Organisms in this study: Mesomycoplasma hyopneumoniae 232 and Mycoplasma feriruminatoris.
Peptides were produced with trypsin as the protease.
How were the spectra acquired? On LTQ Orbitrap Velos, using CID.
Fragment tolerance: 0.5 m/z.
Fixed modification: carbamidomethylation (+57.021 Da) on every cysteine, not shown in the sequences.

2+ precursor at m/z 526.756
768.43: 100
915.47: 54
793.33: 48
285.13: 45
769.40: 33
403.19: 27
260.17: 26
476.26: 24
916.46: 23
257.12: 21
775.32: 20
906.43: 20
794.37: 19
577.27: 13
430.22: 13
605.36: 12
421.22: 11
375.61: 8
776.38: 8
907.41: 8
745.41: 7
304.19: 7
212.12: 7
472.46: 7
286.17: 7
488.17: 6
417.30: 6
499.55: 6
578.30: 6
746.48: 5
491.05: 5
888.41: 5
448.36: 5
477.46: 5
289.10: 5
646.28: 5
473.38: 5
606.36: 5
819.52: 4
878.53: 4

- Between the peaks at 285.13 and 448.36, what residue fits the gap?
  The distance between the peaks is 163.23, which fits the residue mass of tyrosine (Y), 163.06.

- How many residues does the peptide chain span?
  8 residues.

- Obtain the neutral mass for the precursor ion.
  1051.497 Da, found by subtracting 1.00728 from the m/z and multiplying the difference by 2.

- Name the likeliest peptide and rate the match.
  HFYESELK
Confidence: very strong, 99%

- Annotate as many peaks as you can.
  y2+ at 260.17; y4+ at 476.26; y5+ at 605.36; y6+ at 768.43; y7+ at 915.47; b2+ at 285.13; b3+ at 448.36; b4+ at 577.27; b4++ at 289.10; b6+ at 793.33; b7+ at 906.43; b3-H2O+ at 430.22; b5-H2O+ at 646.28; b6-H2O+ at 775.32; b7-H2O+ at 888.41; a2+ at 257.12; b4+ iso1 at 578.30; y5+ iso1 at 606.36; y6+ iso1 at 769.40; b6-H2O+ iso1 at 776.38; b6+ iso1 at 794.37; b7+ iso1 at 907.41; y7+ iso1 at 916.46

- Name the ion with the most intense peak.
  m/z 768.43 = y6+; the last 6 residues (YESELK), charge 1+.